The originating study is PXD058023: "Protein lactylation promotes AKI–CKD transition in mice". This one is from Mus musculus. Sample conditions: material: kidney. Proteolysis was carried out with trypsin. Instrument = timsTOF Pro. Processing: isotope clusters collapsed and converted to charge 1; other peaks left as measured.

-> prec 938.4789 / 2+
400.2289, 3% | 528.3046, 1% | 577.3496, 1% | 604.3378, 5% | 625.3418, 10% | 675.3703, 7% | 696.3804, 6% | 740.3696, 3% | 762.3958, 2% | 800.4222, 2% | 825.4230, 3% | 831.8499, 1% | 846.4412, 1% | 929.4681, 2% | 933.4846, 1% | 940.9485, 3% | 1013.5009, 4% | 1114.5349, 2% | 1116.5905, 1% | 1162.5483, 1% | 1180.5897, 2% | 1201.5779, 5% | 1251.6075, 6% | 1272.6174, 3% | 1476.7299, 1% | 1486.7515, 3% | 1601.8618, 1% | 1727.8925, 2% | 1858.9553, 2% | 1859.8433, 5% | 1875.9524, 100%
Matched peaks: y3 = 400.2289, y5 = 625.3418, y6 = 696.3804, y7 = 825.4230, y9 = 1013.5009, y10 = 1114.5349, y11 = 1201.5779, y12 = 1272.6174, y13 = 1486.7515, y14^2+ = 800.4222, b4 = 604.3378, b5 = 675.3703, b6 = 762.3958, b10 = 1180.5897, b11 = 1251.6075, b13 = 1476.7299, b10-18 = 1162.5483, precursor-18^2+ = 929.4681, precursor = 1875.9524, int ELK(hib)A = 528.3046
Proposed peptide: FELK(hib)ASTSTEAPQPQR - 0.90
Chemical formula: C81H130N22O29
Error: +3.1 ppm
Explained intensity: 88%
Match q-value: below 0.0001
Species: Mus musculus
Precursor neutral mass: 1874.943 Da